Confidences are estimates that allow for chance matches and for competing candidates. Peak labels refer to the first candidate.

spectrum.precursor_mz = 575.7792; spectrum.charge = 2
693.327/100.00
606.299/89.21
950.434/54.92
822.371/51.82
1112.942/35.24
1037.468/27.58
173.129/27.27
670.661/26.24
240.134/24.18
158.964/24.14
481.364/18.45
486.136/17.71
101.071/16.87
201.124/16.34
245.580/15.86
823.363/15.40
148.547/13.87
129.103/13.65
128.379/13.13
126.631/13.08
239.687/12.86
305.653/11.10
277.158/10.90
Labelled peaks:
606.299  y5
693.327  y6 +S
822.371  y7 +E
950.434  y9 +GA
1037.468  y10 +S
201.124  b2 +LS
240.134  b3-H2O
173.129  a2
Ranking:
* LSGAESPNYGR (0.99)
Mods: none
Formula: C48H75N15O18
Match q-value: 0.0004
Protein: NeuB (TPE_0907, S5ZZ09)
Neutral mass: 1149.544 Da
Order not fixed by the main ion series: G3-A4, P7-R11

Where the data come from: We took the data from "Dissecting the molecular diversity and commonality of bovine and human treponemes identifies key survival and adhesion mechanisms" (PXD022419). Recorded for this sample: organism: Treponema pedis; material: cell pellet. The protein sample was treated with trypsin for digestion. The peptides were measured on Q Exactive.